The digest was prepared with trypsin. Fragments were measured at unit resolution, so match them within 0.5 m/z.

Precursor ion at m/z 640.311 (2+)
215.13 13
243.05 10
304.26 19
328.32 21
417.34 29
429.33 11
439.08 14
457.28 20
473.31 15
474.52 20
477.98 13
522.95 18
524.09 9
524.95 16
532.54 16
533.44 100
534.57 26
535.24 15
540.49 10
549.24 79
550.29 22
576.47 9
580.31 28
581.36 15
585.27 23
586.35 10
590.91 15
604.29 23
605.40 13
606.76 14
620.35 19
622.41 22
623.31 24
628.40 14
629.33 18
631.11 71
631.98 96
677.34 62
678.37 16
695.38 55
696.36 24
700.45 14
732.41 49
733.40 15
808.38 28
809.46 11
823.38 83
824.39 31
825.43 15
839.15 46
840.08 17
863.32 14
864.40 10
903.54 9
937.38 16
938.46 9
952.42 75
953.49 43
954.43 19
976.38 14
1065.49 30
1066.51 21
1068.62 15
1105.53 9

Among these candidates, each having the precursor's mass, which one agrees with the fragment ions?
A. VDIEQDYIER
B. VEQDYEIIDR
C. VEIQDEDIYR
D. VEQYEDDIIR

(A)
Matched b and y ions stand at 17 for A, 3 for B, 5 for C and 3 for D.

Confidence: 99%
Marked peaks: 304.26 is y2; 417.34 is y3; 580.31 is y4; 695.38 is y5; 823.38 is y6; 952.42 is y7; 1065.49 is y8; 533.44 is y8 2+; 590.91 is y9 2+; 215.13 is b2; 328.32 is b3; 457.28 is b4; 585.27 is b5; 700.45 is b6; 863.32 is b7; 976.38 is b8; 1105.53 is b9; 429.33 is a4; 631.11 is p-H2O 2+; 586.35 is b5 iso1; 696.36 is y5 iso1; 824.39 is y6 iso1; 953.49 is y7 iso1; 1066.51 is y8 iso1